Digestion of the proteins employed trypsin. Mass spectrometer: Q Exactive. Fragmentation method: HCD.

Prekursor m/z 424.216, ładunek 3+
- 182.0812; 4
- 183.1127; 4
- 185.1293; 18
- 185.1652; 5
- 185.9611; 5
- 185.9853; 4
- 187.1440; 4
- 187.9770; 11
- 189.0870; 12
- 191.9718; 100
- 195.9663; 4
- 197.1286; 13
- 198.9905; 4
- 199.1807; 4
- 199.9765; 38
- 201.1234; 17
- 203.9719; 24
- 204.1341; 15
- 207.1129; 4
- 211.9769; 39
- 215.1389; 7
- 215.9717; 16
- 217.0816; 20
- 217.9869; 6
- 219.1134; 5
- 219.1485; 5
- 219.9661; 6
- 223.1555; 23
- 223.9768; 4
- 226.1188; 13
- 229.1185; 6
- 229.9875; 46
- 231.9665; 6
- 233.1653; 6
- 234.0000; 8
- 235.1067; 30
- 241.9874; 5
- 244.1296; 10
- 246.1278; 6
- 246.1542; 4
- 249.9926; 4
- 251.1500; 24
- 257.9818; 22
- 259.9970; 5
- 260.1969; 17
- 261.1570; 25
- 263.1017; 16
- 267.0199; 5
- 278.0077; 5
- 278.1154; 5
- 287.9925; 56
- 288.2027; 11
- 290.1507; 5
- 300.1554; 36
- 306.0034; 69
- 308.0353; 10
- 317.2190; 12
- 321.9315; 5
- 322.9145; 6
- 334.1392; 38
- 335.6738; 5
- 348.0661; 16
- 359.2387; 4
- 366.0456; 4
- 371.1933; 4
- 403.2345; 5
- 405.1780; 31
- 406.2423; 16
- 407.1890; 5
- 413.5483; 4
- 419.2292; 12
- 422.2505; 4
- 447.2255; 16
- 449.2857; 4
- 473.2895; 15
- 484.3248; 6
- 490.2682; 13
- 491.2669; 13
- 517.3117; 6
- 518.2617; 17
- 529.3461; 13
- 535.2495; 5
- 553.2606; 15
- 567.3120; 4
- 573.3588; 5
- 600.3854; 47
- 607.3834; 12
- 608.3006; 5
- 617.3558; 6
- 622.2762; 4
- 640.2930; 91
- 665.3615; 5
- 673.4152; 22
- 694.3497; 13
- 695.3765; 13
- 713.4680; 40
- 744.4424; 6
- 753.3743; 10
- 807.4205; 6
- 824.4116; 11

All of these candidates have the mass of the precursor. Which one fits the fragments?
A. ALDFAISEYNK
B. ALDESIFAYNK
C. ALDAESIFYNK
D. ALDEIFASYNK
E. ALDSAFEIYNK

Answer: A (ALDFAISEYNK).

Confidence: 99%
Marked peaks: 261.16 y2+, 553.26 y4+, 640.29 y5+, 753.37 y6+, 824.41 y7+, 185.13 b2+, 300.16 b3+, 447.23 b4+, 518.26 b5+, 244.13 y2-NH3+, 407.19 y3-NH3+, 535.25 y4-H2O+, 622.28 y5-H2O+, 419.23 a4+, 490.27 a5+